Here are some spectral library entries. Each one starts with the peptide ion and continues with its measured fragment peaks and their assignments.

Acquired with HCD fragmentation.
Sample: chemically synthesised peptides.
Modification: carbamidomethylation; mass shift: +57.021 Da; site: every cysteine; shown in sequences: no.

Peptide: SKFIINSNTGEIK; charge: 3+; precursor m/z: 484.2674
110.071 6.9, 120.081 29.6 [imm(F)], 129.102 100.0 [y1-H2O], 130.086 26.1 [y1-NH3], 136.076 17.8,
147.113 37.5 [y1], 157.060 4.5, 159.077 6.4 [internal TG], 175.118 8.2, 187.071 5.5 [internal GE],
198.124 8.6 [b2-H2O], 199.181 8.2, 202.082 8.3 [internal NS], 216.099 6.1 [internal NT], 216.134 31.0 [b2],
224.649 8.6, 228.135 5.9 [internal IN], 233.164 36.2 [internal FI-CO], 242.185 5.9 [y2-H2O], 260.196 38.2 [y2],
261.159 19.6 [internal FI], 286.155 5.2, 288.118 18.0 [internal TGE], 304.165 7.8, 312.193 4.9,
322.666 16.2 [y6-NH3^2+], 329.219 10.6, 336.663 4.8, 345.191 19.0 [b3-H2O], 363.202 28.6 [b3],
371.230 7.0 [y3-H2O], 385.137 4.5, 389.251 11.5 [internal KFI], 402.161 5.1 [internal NTGE], 417.249 25.2,
441.250 4.5, 446.260 29.6 [y4], 448.291 12.5 [a4], 458.275 5.9 [b4-H2O], 475.707 7.8,
476.285 50.3 [b4], 477.295 9.4, 504.218 7.3, 505.230 4.3, 529.296 4.5 [y5-H2O],
530.334 6.0, 547.311 28.5 [y5], 569.178 5.9, 589.371 9.5 [b5], 595.277 4.3,
644.324 12.3 [y6-NH3], 645.319 4.6, 661.352 15.3 [y6], 672.322 10.9, 727.451 4.6,
730.375 4.5 [y7-H2O], 731.358 9.4 [y7-NH3], 748.384 16.2 [y7], 827.397 6.0, 828.372 10.2,
844.414 6.8 [y8-H2O], 845.401 12.0 [y8-NH3], 862.425 10.5 [y8], 941.463 5.8
How sure: firm

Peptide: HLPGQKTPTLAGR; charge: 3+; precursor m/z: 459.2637
110.071 52.6 [imm(H)], 120.081 10.9, 129.102 51.6, 130.086 4.9, 136.075 9.8,
138.066 8.0, 140.070 4.1, 147.113 7.6, 155.081 6.1 [internal PG], 158.092 5.2 [y1-NH3],
171.112 7.0 [internal TP-CO], 172.108 4.6, 173.127 7.7, 175.119 21.0 [y1], 178.133 14.7,
181.096 4.9 [internal TP-H2O], 185.128 4.1 [internal LA], 199.107 6.3 [internal TP], 206.129 5.8, 215.114 3.8 [y2-NH3],
223.155 86.9 [a2], 232.140 3.9 [y2], 233.128 8.1, 239.150 6.3, 240.133 12.4,
251.150 66.1 [b2], 255.144 6.9, 257.160 3.7 [internal QK], 261.123 4.8, 279.145 3.9,
283.139 27.1 [internal PGQ], 286.149 3.9 [y3-NH3], 294.180 3.8, 297.156 4.9, 300.165 6.7,
303.177 12.4 [y3], 307.683 9.9 [y6^2+], 350.698 4.0, 388.219 3.9, 393.225 6.5,
405.223 4.5 [b4], 411.234 14.1 [internal PGQK], 416.261 17.0 [y4], 422.248 4.1, 450.243 12.3,
476.260 15.3, 512.280 6.0 [internal PGQKT], 517.310 24.7 [y5], 533.281 6.6 [b5], 554.323 3.7,
563.321 8.2 [y11^2+], 578.341 5.4, 596.352 6.8 [y6-H2O], 597.337 6.5 [y6-NH3], 614.360 100.0 [y6],
671.378 11.0, 697.402 6.2 [y7-H2O], 715.408 23.4 [y7], 738.367 4.8, 739.372 5.5,
838.436 5.0, 843.503 8.5 [y8], 921.475 5.9, 1028.590 4.0 [y10]
How sure: firm